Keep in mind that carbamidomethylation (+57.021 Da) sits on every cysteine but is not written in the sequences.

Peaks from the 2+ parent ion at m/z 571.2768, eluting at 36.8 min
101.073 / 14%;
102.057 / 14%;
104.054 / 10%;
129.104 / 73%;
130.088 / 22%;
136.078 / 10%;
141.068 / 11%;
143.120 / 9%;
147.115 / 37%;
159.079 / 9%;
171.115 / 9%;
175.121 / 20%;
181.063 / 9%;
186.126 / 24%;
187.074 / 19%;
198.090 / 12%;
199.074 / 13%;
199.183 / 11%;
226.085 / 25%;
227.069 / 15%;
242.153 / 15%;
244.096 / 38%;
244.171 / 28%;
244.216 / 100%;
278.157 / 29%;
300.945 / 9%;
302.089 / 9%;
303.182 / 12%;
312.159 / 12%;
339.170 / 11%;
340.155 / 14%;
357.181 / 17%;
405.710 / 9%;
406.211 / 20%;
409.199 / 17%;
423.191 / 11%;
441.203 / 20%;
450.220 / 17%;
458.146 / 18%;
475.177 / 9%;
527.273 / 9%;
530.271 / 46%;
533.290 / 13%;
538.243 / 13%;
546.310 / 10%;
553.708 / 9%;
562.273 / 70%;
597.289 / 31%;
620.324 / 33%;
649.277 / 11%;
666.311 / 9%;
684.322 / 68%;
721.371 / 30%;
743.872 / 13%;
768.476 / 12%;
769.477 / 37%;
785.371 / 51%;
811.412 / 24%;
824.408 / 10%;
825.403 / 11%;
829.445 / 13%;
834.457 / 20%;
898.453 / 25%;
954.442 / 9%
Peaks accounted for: {"y1 +R": 175.12, "y2 +Q": 303.18, "y3 +M[Oxidation]": 450.22, "y4 +F": 597.29, "y5 +S": 684.32, "y6 +T": 785.37, "y7 +L": 898.45, "b2 +QD": 244.10, "b3 +L": 357.18, "y4-CH4SO": 533.29, "y5-CH4SO": 620.32, "y5-H2O": 666.31, "y6-CH4SO": 721.37, "y7-CH4SO": 834.46, "b2-H2O": 226.09, "b2-NH3": 227.07, "b3-H2O": 339.17, "b3-NH3": 340.16, "b4-NH3": 441.20, "a1": 101.07, "p-H2O++": 562.27, "immonium M": 104.05}
Candidate: QDLTSFM[Oxidation]QR (99%)
PTMs: oxidation on M7
Mass error: +13.7 ppm
Bonds covered: 7 of 8
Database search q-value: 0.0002
Protein match: Xaa-Pro peptidase family protein (RAK27_06800, A0AAW9K7V1)
Protein positions: 127-135
Protein's organism: Carnobacterium maltaromaticum
Measured neutral mass: 1140.539 Da

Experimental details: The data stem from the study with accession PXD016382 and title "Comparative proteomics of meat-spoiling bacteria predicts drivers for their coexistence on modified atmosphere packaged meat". Conditions of this sample: material: bacterial cells; medium: meat simulation medium; time: exponential growth phase. Enzyme: trypsin. MS/MS on Q Exactive HF-X, fragmentation by HCD.